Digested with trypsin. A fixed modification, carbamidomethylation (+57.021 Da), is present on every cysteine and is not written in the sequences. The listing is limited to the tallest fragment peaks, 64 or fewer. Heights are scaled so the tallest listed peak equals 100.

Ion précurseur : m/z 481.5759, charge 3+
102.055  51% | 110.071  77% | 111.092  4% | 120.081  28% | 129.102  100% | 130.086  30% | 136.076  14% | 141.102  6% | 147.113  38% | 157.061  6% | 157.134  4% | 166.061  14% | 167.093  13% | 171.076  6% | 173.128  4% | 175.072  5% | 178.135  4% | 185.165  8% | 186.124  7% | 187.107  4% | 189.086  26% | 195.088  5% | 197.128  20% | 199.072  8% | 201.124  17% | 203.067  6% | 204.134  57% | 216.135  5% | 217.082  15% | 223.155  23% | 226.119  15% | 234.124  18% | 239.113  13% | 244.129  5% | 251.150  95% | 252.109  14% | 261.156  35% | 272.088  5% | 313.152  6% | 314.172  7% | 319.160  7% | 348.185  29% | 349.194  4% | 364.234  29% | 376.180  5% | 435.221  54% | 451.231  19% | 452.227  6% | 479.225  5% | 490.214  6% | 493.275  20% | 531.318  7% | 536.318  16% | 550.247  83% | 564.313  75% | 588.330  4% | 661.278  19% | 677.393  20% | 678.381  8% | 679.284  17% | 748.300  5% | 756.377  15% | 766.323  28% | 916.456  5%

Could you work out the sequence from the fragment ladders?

In neutral form, the 3+ precursor at m/z 481.5759 has a mass of 1441.706 Da.

y fragments, read from the C-terminus, starting with one water and one proton (19.018):
y1 147.113: +128.095 = K
y2 261.156: +114.043 = N
y3 348.185: +87.029 = S
y4 435.221: +87.036 = S
y5 550.247: +115.026 = possibly D
y6 679.284: +129.037 = E
y7 766.323: +87.039 = S
How far from the last y ion to MH+? 676.39 = an unresolved gap

b series, N-terminal residue first, counted from a proton (1.007):
b2 251.150: +250.143 = possibly H + L/I (order not shown)
b3 364.234: +113.084 = L/I
b4 493.275: +129.041 = E
b5 564.313: +71.038 = A
b6 677.393: +113.080 = L/I

Result: <250.143>LEALSE<115.026>SSNK, incomplete where a mass is shown. Each L may be isoleucine.

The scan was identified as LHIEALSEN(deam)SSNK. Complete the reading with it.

LH accounts for the 250.143 gap (calc. 250.143).
N(deam) accounts for the 115.026 gap (calc. 115.027).
Peptide mass: 1441.705 Da (calculated).

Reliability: 99%
Explained peaks: 102.055 -> immonium E, 110.071 -> immonium H, 129.102 -> y1-H2O+, 130.086 -> y1-NH3+, 147.113 -> y1+, 157.061 -> internal SS-H2O, 173.128 -> internal LS-CO, 175.072 -> internal SS, 189.086 -> internal SE-CO, 199.072 -> internal SE-H2O, 201.124 -> internal LS, 203.067 -> internal N(deam)S, 217.082 -> internal SE, 223.155 -> a2+, 244.129 -> y2-NH3+, 251.150 -> b2+, 261.156 -> y2+, 314.172 -> internal IEA, 348.185 -> y3+, 364.234 -> b3+, 435.221 -> y4+, 451.231 -> internal HIEA, 493.275 -> b4+, 536.318 -> a5+, 550.247 -> y5+, 564.313 -> b5+, 661.278 -> y6-H2O+, 677.393 -> b6+, 679.284 -> y6+, 766.323 -> y7+